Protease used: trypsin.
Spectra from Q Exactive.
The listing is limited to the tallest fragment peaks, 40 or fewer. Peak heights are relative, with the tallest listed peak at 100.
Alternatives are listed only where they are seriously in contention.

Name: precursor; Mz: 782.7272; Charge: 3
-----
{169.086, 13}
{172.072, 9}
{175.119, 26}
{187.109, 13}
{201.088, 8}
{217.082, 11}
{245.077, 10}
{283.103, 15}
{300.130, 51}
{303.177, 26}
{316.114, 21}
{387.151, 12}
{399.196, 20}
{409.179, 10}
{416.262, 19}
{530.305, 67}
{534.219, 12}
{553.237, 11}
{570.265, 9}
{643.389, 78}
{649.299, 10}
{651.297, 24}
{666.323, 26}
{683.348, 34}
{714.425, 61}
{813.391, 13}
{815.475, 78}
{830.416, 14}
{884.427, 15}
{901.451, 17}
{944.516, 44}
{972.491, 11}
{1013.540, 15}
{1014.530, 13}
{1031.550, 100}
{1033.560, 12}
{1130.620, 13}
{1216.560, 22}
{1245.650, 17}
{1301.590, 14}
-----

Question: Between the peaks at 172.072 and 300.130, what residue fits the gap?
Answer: The residue mass of glutamine (Q) is 128.059, which matches the gap of 128.058.

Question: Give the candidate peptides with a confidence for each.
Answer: NGQVGNIFAAEDVSETALNIQR [99%]

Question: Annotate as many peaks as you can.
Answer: 172.07 b2; 175.12 y1; 187.11 int(VS); 201.09 int(AE); 217.08 int(SE); 245.08 int(ED); 283.10 b3-NH3; 300.13 b3; 303.18 y2; 316.11 int(AED); 387.15 int(AAED); 399.20 b4; 416.26 y3; 530.31 y4; 553.24 b6-NH3; 570.27 b6; 643.39 y5; 666.32 b7-NH3; 683.35 b7; 714.43 y6; 813.39 b8-NH3; 815.48 y7; 830.42 b8; 884.43 b9-NH3; 901.45 b9; 944.52 y8; 972.49 b10; 1013.54 y9-H2O; 1014.53 y9-NH3; 1031.55 y9; 1130.62 y10; 1216.56 b12; 1245.65 y11

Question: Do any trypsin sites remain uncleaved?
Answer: No, none.

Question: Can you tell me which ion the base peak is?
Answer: The peak at m/z 1031.550 is assigned to y9, which represents the last 9 residues (SETALNIQR), charge 1+.

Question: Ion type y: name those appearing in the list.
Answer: y1, y2, y3, y4, y5, y6, y7, y8, y9, y10 and y11.

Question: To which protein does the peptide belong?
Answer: Vitellogenin B1 (vtg b1, Q7SZF6), residues 113 to 134; number of other genes with the same peptide: 1.